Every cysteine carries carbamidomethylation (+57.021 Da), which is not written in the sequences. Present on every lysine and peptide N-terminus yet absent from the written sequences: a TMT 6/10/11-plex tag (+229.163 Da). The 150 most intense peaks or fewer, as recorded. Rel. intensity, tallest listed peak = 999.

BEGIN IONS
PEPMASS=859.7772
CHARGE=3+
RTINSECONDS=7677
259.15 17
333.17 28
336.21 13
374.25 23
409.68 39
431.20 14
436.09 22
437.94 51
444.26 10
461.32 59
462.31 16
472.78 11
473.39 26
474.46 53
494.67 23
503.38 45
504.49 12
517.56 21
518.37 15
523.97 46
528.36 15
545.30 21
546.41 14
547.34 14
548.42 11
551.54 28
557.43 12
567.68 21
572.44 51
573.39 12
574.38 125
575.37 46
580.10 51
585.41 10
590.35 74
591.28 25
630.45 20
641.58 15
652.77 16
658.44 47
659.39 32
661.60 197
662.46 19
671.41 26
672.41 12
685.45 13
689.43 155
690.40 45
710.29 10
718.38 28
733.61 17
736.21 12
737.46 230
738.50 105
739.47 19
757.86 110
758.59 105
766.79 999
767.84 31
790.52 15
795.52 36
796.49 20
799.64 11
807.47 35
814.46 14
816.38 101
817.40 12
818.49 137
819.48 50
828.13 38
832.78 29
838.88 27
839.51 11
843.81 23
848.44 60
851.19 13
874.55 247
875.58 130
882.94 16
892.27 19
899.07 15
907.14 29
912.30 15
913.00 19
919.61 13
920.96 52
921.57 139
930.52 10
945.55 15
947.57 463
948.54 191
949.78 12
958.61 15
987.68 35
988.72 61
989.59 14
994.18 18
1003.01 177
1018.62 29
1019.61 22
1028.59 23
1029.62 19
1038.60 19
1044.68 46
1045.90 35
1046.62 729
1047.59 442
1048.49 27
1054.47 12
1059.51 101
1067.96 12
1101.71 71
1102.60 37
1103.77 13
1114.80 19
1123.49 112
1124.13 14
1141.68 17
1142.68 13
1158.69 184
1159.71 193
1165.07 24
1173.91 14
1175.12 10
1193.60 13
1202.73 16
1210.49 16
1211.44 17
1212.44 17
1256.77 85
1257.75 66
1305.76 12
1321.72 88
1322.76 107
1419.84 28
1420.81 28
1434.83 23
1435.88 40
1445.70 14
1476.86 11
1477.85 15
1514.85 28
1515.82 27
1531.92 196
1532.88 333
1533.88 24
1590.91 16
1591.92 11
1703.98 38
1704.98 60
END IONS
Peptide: SGESVEEVPLYGNLHYLQTGR
ID confidence: confident, 99%
Mods: only the fixed ones | Theoretical neutral mass: 2576.3074 Da | Mass error: +0.9 ppm | Intensity explained: 66% | From protein: Signaling threshold-regulating transmembrane adapter 1 (SIT1, Q9Y3P8)
Assigned peaks: 333.17 -> y3+ | 374.25 -> b2+ | 437.94 -> y7++ | 461.32 -> y4+ | 462.31 -> y4+ iso1 | 503.38 -> b3+ | 504.49 -> b3+ iso1 | 551.54 -> y9++ | 574.38 -> y5+ | 575.37 -> y5+ iso1 | 580.10 -> y10++ | 590.35 -> b4+ | 591.28 -> b4+ iso1 | 661.60 -> y11++ | 671.41 -> b5-H2O+ | 672.41 -> b5-H2O+ iso1 | 689.43 -> b5+ | 690.40 -> b5+ iso1 | 737.46 -> y6+ | 738.50 -> y6+ iso1 | 766.79 -> y13++ | 816.38 -> y14++ | 818.49 -> b6+ | 819.48 -> b6+ iso1 | 874.55 -> y7+ | 875.58 -> y7+ iso1 | 920.96 -> b15++ | 947.57 -> b7+ | 948.54 -> b7+ iso1 | 987.68 -> y8+ | 1018.62 -> a8+ | 1028.59 -> b8-H2O+ | 1046.62 -> b8+ | 1047.59 -> b8+ iso1 | 1059.51 -> b17++ | 1101.71 -> y9+ | 1123.49 -> b18++ | 1158.69 -> y10+ | 1256.77 -> b10+ | 1257.75 -> b10+ iso1 | 1321.72 -> y11+ | 1419.84 -> b11+ | 1420.81 -> b11+ iso1 | 1434.83 -> y12+ | 1514.85 -> y13-NH3+ | 1515.82 -> y13-NH3+ iso1 | 1531.92 -> y13+ | 1703.98 -> b14+

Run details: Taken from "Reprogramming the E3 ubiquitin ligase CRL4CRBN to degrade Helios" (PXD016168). Taxon: Homo sapiens. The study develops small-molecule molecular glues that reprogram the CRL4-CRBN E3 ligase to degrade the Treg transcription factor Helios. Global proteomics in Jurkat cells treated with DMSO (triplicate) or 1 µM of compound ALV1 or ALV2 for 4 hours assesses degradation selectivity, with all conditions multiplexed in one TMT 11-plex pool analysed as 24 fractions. Sample conditions: run type: fraction series; strain: Jurkat; material: cells; health: T-cell acute lymphoblastic leukemia cell line; time: 4 hours; tmt channels: vehicle (DMSO) x3, ALV1 1 µM, ALV2 1 µM; fraction: 16. The digestion used trypsin. Fragment spectra were generated by CID and measured on Orbitrap Fusion Lumos. Expect fragment mass errors of up to 0.5 m/z.